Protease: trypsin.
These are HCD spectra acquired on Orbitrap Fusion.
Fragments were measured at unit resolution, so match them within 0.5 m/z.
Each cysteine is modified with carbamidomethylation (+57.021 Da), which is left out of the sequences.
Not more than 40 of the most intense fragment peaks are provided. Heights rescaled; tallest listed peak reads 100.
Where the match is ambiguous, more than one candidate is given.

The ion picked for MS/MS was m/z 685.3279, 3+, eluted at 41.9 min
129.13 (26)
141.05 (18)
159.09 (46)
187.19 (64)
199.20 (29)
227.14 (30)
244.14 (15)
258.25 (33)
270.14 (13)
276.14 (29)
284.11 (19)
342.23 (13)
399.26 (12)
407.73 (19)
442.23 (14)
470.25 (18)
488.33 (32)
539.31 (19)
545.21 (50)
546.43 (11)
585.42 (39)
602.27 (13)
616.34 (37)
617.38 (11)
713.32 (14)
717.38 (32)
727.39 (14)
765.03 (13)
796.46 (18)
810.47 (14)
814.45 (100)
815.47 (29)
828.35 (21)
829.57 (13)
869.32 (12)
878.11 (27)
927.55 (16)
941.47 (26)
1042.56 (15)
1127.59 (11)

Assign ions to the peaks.
- y8, 814.45
- b2, 187.19
- y5, 545.21
- imm W, 159.09
- y6, 616.34
- y4, 488.33
- y7, 717.38
- y8 13C, 815.47
- y2, 276.14
- b4²⁺, 199.20
- y16²⁺, 878.11
- y1-H2O, 129.13
- y8²⁺, 407.73
- y8-H2O, 796.46
- y4-H2O, 470.25
- y9, 927.55
- y10, 1042.56
- y13-H2O²⁺, 727.39
- y14²⁺, 765.03
- y6 13C, 617.38
- b10, 1127.59

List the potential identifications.
  GELPEGWDKDLPTAGPDEK (confident, 99%)

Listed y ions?
y2, y4, y5, y6, y7, y8, y9, y10, y14 and y16.

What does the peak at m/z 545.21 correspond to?
At m/z 545.21: y5, corresponding to the last 5 residues (GPDEK), charge 1+.